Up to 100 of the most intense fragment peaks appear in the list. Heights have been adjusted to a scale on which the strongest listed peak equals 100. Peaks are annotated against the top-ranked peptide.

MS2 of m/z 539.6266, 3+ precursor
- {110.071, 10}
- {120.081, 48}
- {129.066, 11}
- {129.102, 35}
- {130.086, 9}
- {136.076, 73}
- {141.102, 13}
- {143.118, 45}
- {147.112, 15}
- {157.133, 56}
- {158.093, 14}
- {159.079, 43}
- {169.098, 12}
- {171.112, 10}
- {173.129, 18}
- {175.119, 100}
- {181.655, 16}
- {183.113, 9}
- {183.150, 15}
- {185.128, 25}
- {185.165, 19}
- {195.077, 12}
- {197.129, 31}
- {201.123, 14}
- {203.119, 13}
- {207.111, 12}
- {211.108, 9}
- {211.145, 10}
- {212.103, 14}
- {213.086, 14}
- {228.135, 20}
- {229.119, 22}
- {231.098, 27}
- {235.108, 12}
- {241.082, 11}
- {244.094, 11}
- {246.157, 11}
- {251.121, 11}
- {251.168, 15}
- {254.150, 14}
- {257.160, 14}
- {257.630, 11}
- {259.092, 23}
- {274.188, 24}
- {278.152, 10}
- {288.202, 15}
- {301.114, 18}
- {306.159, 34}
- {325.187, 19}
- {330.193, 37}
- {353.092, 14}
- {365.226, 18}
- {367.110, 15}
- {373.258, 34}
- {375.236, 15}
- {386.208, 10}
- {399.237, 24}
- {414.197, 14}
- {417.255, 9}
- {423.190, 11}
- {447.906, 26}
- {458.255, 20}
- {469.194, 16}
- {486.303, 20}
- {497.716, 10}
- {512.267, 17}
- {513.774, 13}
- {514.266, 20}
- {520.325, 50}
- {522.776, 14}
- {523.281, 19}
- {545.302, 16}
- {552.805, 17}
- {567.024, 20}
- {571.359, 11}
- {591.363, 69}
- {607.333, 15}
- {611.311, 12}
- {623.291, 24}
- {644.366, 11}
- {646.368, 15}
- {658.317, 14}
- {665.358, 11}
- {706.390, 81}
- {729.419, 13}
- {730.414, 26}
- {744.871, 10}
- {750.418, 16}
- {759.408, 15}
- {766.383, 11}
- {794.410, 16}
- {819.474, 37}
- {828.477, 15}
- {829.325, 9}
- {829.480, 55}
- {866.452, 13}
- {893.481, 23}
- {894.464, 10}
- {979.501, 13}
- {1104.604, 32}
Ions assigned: 129.102 [a2] | 136.076 [imm Y] | 158.093 [y1-NH3] | 175.119 [y1] | 325.187 [y5++] | 486.303 [y4] | 552.805 [y9++] | 750.418 [y6] | 759.408 [y13++] | 1104.604 [y9]
Peptide: VGDQLPEKTYPLTR (prob. 90%)
Formula: C72H117N19O23
Intensity explained: 16%
Source protein: (3R)-hydroxyacyl-ACP dehydratase subunit HadB (hadB, I6WYY7)
Neutral mass: 1615.858 Da
Residues whose order the peaks leave open: G2-L5, P6-K8, P11-T13
Further peaks fit a co-eluting peptide: EELDAFVVR/2 at m/z 539.28, with 259.092 [b2] | 274.188 [y2] | 373.258 [y3] | 520.325 [y4] | 591.363 [y5] | 706.390 [y6] | 819.474 [y7]

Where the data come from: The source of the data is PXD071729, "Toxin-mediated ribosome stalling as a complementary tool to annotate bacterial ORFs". The material is from Mycobacterium tuberculosis H37Rv. For digestion, trypsin was used. The mass spectrometer was Orbitrap Eclipse.